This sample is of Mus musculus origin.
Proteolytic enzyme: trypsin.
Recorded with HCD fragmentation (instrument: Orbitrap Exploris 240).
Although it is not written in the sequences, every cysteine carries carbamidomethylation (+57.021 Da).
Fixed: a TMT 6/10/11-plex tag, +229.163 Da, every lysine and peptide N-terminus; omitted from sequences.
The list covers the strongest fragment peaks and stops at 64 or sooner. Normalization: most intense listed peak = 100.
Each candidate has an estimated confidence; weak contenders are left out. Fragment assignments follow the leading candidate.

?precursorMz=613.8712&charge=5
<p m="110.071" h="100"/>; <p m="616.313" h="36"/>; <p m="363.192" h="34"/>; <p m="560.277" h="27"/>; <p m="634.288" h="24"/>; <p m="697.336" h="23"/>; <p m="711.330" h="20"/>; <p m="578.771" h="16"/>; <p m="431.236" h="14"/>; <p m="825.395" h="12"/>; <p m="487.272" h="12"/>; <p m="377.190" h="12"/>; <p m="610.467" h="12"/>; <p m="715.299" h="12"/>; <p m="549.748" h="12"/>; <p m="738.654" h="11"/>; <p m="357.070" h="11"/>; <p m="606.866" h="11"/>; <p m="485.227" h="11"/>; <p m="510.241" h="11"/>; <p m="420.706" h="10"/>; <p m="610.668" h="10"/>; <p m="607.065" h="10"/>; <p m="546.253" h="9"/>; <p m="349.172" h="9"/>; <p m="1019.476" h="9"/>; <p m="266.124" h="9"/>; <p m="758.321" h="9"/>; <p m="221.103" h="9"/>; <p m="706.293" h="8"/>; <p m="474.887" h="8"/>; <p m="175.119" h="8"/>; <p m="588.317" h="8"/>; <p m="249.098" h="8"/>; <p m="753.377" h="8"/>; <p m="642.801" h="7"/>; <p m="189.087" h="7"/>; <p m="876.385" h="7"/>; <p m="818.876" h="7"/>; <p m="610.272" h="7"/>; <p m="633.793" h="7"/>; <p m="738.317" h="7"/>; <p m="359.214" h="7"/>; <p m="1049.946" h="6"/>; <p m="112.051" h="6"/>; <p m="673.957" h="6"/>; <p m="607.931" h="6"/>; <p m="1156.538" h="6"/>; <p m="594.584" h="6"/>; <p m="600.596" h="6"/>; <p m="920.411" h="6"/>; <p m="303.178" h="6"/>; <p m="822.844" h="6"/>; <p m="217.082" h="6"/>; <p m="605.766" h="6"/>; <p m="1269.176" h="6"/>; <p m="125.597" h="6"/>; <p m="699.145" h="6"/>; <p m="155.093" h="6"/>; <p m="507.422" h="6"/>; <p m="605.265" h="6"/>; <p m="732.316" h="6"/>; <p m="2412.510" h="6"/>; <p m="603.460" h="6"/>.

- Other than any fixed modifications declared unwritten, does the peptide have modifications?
  Modifications to report: none.

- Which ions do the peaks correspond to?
  110.07: immonium H
616.31: b3
560.28: y4
634.29: y10-NH3 2+
697.34: y5
711.33: y11 2+
578.77: y9 2+
431.24: y3
825.40: y6
487.27: b2
377.19: b4 2+
610.47: parent-NH3 5+
715.30: b10 2+
549.75: b7 2+
485.23: b6 2+
510.24: y8 2+
420.71: b5 2+
610.67: parent-NH3 5+ M+1
546.25: y13 3+
349.17: y5 2+
1019.48: y8
266.12: internal QH
706.29: b10-H2O 2+
175.12: y1
588.32: a3
753.38: b4
642.80: y10 2+
189.09: internal SE-CO
876.39: y14 2+
818.88: y13 2+
610.27: parent-H2O 5+
633.79: y10-H2O 2+
359.21: b1
1156.54: y9
594.58: b13 3+
303.18: y2
822.84: b12 2+
217.08: internal SE
605.77: b8-H2O 2+ M+1
605.27: b8-H2O 2+

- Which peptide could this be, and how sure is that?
  EQEHSEEESDSQHQHGHQHEQQR
Match confidence: firm

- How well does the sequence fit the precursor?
  The mass error is -0.3 ppm, as the calculated m/z is 613.8714.

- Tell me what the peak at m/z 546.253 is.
  That's y13 3+ at m/z 546.253, in other words the last 13 residues (SQHQHGHQHEQQR), charge 3+.

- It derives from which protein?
  Filaggrin (Flg, P11088), residues 154 to 176; it is shared, with other genes numbering 4.

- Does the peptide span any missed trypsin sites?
  None were missed.